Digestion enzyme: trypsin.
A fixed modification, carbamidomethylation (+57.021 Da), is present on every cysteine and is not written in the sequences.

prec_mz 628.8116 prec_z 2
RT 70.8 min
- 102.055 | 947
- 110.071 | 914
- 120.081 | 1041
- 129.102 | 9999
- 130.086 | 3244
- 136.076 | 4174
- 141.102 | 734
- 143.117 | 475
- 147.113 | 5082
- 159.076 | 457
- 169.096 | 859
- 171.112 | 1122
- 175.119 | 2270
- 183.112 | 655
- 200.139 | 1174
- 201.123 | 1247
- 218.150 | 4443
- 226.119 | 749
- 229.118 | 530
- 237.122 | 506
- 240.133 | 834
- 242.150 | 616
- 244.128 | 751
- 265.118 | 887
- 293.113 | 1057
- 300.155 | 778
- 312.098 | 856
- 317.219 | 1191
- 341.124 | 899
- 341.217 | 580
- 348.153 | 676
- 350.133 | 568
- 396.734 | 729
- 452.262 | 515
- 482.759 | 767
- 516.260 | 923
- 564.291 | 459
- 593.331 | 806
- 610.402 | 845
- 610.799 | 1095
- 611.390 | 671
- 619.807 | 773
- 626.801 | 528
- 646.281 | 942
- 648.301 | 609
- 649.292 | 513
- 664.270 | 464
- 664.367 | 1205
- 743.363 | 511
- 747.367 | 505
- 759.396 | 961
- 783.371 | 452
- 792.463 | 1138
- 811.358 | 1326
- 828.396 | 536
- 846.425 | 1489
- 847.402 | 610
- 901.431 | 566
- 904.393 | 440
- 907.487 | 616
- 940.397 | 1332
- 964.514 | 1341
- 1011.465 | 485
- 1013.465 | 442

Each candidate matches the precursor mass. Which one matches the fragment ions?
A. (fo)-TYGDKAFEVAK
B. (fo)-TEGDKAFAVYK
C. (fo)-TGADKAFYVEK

Option A, (fo)-TYGDKAFEVAK.

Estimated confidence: probable
Peak annotations:
129.102 → y1-18
147.113 → y1
218.150 → y2
136.076 → imm(Y)
130.086 → y1-17
964.514 → y9
940.397 → b8
811.358 → b7
201.123 → y2-17
664.367 → y6
317.219 → y3
200.139 → y2-18
792.463 → y7
171.112 → VA internal
293.113 → b2
120.081 → imm(F)
102.055 → a1
646.281 → b6-18
265.118 → a2
593.331 → y5
300.155 → EVA internal
619.807 → precursor-18^2
482.759 → y9^2
244.128 → DK internal
396.734 → y7^2
348.153 → AFE internal
907.487 → y8
350.133 → b3
229.118 → EV internal
143.117 → VA-28 internal
564.291 → y10^2
783.371 → a7